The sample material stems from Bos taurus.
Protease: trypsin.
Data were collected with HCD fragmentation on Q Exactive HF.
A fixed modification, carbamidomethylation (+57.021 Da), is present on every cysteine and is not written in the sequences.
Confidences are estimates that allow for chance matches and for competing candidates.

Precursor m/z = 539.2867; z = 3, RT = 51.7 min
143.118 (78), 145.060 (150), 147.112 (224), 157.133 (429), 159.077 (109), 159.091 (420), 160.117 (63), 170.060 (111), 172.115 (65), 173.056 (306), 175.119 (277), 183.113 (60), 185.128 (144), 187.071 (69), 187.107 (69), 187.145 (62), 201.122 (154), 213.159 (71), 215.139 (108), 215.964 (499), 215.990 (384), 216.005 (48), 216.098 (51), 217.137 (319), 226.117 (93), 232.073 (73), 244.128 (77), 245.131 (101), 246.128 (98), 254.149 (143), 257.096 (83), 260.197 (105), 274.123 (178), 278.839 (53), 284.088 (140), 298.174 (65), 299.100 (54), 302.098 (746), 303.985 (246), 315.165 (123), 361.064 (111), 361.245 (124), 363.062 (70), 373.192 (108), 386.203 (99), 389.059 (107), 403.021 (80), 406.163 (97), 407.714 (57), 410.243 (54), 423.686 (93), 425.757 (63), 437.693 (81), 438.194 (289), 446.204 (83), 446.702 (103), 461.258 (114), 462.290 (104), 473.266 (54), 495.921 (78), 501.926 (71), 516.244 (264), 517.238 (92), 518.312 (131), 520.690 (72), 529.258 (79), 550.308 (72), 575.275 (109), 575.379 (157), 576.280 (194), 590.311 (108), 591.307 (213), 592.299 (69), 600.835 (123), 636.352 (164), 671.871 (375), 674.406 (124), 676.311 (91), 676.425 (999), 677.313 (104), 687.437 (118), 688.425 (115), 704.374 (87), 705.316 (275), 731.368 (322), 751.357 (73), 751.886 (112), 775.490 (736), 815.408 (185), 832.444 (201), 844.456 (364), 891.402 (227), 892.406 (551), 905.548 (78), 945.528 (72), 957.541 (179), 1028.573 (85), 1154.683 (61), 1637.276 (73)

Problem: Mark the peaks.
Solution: {"y13^2": 671.871, "y7": 844.456, "y6": 731.368, "y1": 175.119, "y4": 516.244, "y8": 957.541, "b2": 274.123, "y12^2": 636.352, "y11^2": 600.835, "y14^2": 751.886, "a2": 246.128, "b5": 517.238, "y9": 1028.573, "y10^2": 550.308}

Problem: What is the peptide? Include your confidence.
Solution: LCAATAAILSKPEDR (99%)
Looks chimeric with: DGEVTLTTLK (2+), giving y1 147.112, b2 173.056, y2 260.197, b3 302.098, y3 361.245, y4 462.290, y5 575.379, y6 676.425, y7 775.490